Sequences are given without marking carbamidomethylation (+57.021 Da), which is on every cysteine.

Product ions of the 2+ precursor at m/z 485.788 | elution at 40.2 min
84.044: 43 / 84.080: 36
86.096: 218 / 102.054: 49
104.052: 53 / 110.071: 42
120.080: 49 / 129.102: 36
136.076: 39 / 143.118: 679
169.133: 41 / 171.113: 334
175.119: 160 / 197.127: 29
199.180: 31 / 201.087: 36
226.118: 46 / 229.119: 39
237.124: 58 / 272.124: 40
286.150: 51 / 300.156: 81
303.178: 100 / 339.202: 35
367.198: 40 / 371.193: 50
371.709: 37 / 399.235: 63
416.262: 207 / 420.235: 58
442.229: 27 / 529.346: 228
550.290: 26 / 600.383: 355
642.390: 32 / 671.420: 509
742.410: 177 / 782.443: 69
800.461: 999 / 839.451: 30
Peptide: AVEAALLQR (prob. 99%)
Theoretical neutral mass: 969.5607 Da; Intensity explained: 82%; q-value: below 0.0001; Precursor neutral mass: 969.561 Da
Peaks accounted for: Imm-E-H2O at 84.04, Imm-L/I at 86.10, Imm-E at 102.05, a2 at 143.12, b2 at 171.11, y1 at 175.12, int(EA) at 201.09, int(VE) at 229.12, int(EAA) at 272.12, y2-NH3 at 286.15, b3 at 300.16, y2 at 303.18, b4 at 371.19, y3-NH3 at 399.24, y3 at 416.26, b5 at 442.23, y4 at 529.35, y5 at 600.38, y6 at 671.42, y7 at 800.46

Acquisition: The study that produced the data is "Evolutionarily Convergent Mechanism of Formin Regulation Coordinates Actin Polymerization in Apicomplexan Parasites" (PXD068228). Source species: Toxoplasma gondii ME49. The sample: strain: ME49; extract: in-gel tryptic digest. For digestion, trypsin was used. Instrument: Orbitrap Eclipse.